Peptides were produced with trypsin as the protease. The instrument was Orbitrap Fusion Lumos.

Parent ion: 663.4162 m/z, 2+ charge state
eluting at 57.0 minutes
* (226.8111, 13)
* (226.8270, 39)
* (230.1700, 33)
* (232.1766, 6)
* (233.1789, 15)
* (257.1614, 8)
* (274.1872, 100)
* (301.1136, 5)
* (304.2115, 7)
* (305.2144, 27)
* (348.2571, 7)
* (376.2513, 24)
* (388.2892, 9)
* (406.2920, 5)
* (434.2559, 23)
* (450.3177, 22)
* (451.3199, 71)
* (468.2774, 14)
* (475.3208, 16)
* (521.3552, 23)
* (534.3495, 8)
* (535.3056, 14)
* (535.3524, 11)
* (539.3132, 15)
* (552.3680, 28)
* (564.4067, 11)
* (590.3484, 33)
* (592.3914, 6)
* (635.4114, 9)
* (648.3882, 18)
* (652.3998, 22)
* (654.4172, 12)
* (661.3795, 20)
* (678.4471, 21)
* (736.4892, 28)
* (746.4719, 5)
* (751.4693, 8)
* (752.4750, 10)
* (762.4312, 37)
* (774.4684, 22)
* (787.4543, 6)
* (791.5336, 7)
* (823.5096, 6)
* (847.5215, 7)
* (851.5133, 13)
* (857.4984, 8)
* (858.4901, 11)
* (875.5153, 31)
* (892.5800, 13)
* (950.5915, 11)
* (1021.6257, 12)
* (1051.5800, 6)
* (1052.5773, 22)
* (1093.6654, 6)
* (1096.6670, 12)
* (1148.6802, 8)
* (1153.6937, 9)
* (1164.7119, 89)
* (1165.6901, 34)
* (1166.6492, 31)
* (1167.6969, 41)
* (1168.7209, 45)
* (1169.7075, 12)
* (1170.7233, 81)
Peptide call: [+304.2071]-AVDALTK[+304.2071]
Probability: 99%
Runners-up: n/a
Modified residues: a TMTpro tag on the N-terminus and a TMTpro tag on K7 | Mass error: -2.5 ppm | Share of listed intensity explained: 27% | Cleavages seen: 6 of 6 | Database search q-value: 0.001 | Observed mass: 1324.818 Da | Stretches of unproven order: none
Peaks accounted for:
  451.3199 y1
  552.3680 y2
  736.4892 y4
  851.5133 y5
  950.5915 y6
  376.2513 b1
  475.3208 b2
  590.3484 b3
  661.3795 b4
  774.4684 b5
  875.5153 b6
  857.4984 b6-H2O
  348.2571 a1
  746.4719 a5
  847.5215 a6
  654.4172 precursor-H2O²⁺
  305.2144 whole tag